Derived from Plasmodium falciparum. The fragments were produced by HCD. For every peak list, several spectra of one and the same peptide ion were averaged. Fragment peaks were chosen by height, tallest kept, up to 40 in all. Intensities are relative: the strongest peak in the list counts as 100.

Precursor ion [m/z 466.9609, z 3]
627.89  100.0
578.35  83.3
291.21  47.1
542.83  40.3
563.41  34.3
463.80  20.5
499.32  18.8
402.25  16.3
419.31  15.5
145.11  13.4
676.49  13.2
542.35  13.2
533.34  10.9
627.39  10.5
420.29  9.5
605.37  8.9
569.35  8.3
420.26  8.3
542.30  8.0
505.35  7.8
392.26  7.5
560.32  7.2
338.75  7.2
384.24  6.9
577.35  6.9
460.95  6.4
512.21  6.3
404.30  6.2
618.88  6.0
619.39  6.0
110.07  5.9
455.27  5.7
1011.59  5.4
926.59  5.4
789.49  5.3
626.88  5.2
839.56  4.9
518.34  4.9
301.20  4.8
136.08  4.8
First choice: [iTRAQ4plex]-VASASYIK[iTRAQ4plex]K[iTRAQ4plex] (prob. 99%)
Theoretical neutral mass: 1397.8608 Da; Cleavages seen: 8 of 8
What each peak is:
627.89  100.0 "?"
578.35  83.3 "y8^2+"
291.21  47.1 "y1"
542.83  40.3 "y7^2+"
563.41  34.3 "y2"
463.80  20.5 "y5^2+"
499.32  18.8 "y6^2+"
402.25  16.3 "b3"
419.31  15.5 "?"
145.11  13.4 "whole tag"
676.49  13.2 "y3"
542.35  13.2 "?"
533.34  10.9 "?"
627.39  10.5 "?"
420.29  9.5 "y4^2+"
605.37  8.9 "?"
569.35  8.3 "y8-H2O^2+"
420.26  8.3 "?"
542.30  8.0 "b5-H2O"
505.35  7.8 "?"
392.26  7.5 "?"
560.32  7.2 "b5"
338.75  7.2 "y3^2+"
384.24  6.9 "b3-H2O"
577.35  6.9 "?"
460.95  6.4 "p-H2O^3+"
512.21  6.3 "?"
404.30  6.2 "?"
618.88  6.0 "?"
619.39  6.0 "?"
110.07  5.9 "?"
455.27  5.7 "b4-H2O"
1011.59  5.4 "?"
926.59  5.4 "y5"
789.49  5.3 "?"
626.88  5.2 "?"
839.56  4.9 "y4"
518.34  4.9 "?"
301.20  4.8 "?"
136.08  4.8 "Imm-Y"